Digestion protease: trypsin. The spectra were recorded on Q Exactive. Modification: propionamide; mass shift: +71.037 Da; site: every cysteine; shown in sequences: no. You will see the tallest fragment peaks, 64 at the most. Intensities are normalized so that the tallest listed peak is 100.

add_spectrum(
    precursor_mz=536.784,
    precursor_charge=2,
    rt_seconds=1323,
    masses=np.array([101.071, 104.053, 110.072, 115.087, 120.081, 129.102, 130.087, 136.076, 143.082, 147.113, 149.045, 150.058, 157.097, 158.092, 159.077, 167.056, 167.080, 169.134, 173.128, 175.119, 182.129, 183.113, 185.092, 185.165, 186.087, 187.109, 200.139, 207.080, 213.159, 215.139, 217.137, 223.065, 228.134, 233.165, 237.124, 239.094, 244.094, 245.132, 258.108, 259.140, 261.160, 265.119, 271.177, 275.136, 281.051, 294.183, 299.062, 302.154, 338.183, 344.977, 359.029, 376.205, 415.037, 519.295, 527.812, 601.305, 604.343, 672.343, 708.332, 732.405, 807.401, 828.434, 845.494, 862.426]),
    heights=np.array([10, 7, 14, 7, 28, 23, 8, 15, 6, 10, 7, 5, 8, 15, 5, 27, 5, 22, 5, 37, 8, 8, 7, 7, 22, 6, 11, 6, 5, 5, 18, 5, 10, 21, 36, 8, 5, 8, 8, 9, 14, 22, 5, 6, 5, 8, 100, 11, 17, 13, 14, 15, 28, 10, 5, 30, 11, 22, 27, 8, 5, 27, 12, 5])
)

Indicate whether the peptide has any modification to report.
Nope.

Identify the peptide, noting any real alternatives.
- LMGVAPTGNGR (99%)

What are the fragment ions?
104.053  immonium M
158.092  y1-NH3
175.119  y1
217.137  a2
245.132  b2
302.154  b3
601.305  y6
672.343  y7
828.434  y9

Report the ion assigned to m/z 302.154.
Ion: b3. m/z: 302.154. Corresponds to the first 3 residues (LMG), charge 1+.

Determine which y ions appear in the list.
y1, y6, y7 and y9.

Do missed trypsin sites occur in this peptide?
It has none.